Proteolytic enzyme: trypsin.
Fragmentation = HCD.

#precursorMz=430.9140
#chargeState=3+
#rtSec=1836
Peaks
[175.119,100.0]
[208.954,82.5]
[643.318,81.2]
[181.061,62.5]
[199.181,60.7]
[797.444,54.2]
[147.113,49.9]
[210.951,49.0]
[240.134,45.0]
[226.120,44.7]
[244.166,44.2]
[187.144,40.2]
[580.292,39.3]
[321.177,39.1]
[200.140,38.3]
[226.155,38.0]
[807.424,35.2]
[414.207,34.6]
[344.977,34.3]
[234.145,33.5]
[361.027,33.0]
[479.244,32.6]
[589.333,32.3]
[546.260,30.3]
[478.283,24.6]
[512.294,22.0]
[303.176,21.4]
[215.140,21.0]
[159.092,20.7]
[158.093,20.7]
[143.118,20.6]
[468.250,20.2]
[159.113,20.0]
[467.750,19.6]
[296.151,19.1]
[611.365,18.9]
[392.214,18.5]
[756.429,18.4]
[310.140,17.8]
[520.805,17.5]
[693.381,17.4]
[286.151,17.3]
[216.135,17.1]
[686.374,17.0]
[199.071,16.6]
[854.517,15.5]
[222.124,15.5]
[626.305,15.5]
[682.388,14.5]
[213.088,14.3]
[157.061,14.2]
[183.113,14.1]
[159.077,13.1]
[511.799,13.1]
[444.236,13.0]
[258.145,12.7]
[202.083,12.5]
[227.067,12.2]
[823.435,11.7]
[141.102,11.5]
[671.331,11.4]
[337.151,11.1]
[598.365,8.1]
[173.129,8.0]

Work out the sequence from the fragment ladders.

The precursor is at m/z 430.9140, its charge is 3+, and its neutral mass is 1289.720 Da.

The y series goes from the C-terminus, and its starting value is water plus a proton (19.018):
y1 147.113: +128.095 = K
y2 234.145: +87.032 = S
y3 321.177: +87.032 = S
y4 392.214: +71.037 = A
y5 479.244: +87.030 = S
y6 580.292: +101.048 = T
y7 693.381: +113.089 = L/I
y8 807.424: +114.043 = N
Between the last y ion and the whole peptide (MH+): 483.30 = residues left unassigned

These singly charged ions give only part of the sequence: [483.30]NLTSASSK. Any L could be I.

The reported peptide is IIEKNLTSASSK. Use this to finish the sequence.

483.30 Da is IIEK, whose residues add up to 483.306.
The whole peptide comes to 1289.719 Da, against 1289.720 measured.

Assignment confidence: 99%
Peak labels:
y(1) 147.113
a(2) 199.181
y(2)-H2O 216.135
y(2) 234.145
y(3) 321.177
y(4) 392.214
y(5) 479.244
y(6) 580.292
y(11)++ 589.333
b(5) 598.365
y(7) 693.381
y(8) 807.424